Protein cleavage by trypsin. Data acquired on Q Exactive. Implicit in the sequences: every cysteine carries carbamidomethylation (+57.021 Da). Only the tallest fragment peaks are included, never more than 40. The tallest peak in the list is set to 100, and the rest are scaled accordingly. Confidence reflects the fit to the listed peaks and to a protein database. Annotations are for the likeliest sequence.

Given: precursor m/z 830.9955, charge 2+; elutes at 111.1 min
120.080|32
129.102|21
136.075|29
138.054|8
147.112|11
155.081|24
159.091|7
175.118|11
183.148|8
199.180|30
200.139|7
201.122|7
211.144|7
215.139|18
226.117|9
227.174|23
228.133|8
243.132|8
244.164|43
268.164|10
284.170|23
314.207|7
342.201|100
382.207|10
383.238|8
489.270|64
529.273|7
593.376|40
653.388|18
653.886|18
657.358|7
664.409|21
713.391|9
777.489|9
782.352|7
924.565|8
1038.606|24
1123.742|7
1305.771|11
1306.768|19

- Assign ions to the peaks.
  147.11 y1+
284.17 y2+
383.24 y3+
593.38 y5+
664.41 y6+
777.49 y7+
924.57 y8+
1038.61 y9+
1305.77 y12+
653.39 y12++
227.17 b2+
129.10 y1-H2O+
199.18 a2+
268.16 internal-PGI
382.21 internal-PGIN
529.27 internal-PGINF
120.08 imm F
653.89 y12++ isotope

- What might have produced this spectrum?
  ILEPGINFLAPIVHK
Assignment confidence: 99%

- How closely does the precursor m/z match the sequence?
  m/z calculated: 830.9929. Resulting error: +3.1 ppm.

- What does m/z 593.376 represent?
  You are looking at y5+ at m/z 593.376, which corresponds to the last 5 residues (PIVHK), charge 1+.